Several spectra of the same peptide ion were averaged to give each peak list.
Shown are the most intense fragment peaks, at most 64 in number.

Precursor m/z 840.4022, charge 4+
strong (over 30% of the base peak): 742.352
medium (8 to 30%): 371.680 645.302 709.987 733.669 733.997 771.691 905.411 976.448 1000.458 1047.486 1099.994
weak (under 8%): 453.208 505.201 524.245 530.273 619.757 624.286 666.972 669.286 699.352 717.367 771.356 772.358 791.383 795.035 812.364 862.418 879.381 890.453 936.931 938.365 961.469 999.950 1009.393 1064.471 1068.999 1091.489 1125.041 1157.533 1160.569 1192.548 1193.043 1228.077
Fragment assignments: 371.68 y_6++, 453.21 y_7++, 524.25 y_9++, 530.27 y_4, 645.30 y_5, 742.35 y_6, 879.38 b_15++, 905.41 y_7, 938.37 b_8, 976.45 y_8, 999.95 b_17++, 1000.46 b_17++ iso1, 1009.39 b_9, 1047.49 y_9, 1064.47 b_18++, 1091.49 b_19-NH3++, 1099.99 b_19++, 1125.04 y_19++, 1160.57 y_10
Potential peptides: {"LPM(ox)FGC(cam)TDATQVYKELQEAIAAYPDAFHR": 0.90}
Elemental formula: C150H224N38O46S2; Theoretical neutral mass: 3357.5798 Da; Share of listed intensity explained: 68%; Cleavages seen: 13 of 28

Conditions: This one is from Zea mays. For these spectra the fragmentation method was CID.